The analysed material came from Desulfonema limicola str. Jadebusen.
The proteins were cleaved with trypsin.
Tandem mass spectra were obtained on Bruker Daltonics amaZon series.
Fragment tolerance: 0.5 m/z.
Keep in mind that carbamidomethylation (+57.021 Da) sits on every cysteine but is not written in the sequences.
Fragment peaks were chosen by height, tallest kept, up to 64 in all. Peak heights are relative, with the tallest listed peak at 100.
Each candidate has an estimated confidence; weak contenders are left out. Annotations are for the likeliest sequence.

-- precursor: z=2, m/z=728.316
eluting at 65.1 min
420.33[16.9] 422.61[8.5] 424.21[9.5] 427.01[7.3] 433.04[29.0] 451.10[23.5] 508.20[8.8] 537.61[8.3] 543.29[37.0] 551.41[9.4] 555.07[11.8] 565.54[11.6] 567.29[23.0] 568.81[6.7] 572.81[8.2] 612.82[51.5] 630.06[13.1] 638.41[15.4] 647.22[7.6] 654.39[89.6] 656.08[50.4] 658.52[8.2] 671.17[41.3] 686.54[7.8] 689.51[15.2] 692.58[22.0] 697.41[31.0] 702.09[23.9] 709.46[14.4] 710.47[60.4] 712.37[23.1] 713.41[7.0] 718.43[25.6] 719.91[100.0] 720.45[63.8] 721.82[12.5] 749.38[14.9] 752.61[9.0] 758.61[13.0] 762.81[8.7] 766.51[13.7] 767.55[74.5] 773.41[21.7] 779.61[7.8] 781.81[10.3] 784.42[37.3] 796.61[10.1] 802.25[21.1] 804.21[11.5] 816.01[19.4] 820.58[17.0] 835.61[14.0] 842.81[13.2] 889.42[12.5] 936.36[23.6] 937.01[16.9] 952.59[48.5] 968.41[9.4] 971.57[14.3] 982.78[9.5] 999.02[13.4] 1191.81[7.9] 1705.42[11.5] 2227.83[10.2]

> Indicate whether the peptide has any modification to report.
No, there is none to report.

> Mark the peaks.
420.33 → y3
567.29 → y4
654.39 → y5
767.55 → y6
952.59 → y8
612.82 → y11 2+
689.51 → b8
802.25 → b9
889.42 → b10
749.38 → y6-H2O
647.22 → y12-H2O 2+
543.29 → b7-H2O
784.42 → b9-H2O

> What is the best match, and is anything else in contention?
SGSSGQGQISFMNR - confident, 99%

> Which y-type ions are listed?
y3, y4, y5, y6, y8 and y11.

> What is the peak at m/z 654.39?
m/z 654.39 is identified as y5, representing the last 5 residues (SFMNR), charge 1+.

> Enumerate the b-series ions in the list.
b8, b9 and b10.

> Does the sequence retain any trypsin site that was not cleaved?
None were missed.